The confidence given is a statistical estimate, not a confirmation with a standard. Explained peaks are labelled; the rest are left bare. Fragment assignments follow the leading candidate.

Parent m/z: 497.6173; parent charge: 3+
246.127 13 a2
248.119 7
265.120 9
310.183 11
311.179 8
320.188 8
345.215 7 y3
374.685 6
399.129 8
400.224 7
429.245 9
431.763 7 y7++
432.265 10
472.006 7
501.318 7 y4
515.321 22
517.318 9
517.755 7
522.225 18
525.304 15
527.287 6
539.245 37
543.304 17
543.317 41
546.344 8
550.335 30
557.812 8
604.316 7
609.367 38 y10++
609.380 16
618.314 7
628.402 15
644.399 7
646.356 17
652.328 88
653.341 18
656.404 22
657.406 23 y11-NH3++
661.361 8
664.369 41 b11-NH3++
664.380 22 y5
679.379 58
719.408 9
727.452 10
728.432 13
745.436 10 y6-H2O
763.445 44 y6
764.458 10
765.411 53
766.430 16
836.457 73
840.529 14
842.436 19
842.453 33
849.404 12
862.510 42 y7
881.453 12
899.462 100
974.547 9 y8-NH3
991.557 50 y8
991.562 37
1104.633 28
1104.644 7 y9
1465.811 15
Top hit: C(+57.02)ILLEVVYRTPK
Match probability: 99%
Modified residues: carbamidomethylation on C1
Chemical formula: C68H115N17O18S
Explained intensity: 24%
Cleavages seen: 8 of 11
Neutral mass: 1489.830 Da
Order taken from the database: C1-I2, T10-K12
Looks chimeric with: KVSEVLALLNDYK, charge 3, m/z 497.95; its peaks: 539.25 y4, 543.32 b5, 652.33 y5, 656.40 b6, 765.41 y6, 836.46 y7

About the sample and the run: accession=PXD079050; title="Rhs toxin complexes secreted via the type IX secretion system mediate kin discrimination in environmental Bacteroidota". The sample was obtained from Chryseobacterium nematophagum. Conditions of this sample: material: culture supernatant (secreted proteins); genotype: wild type; time: overnight culture; extract: TCA precipitation. Proteins were subjected to digestion with trypsin. The mass spectrometer used for acquisition was timsTOF HT.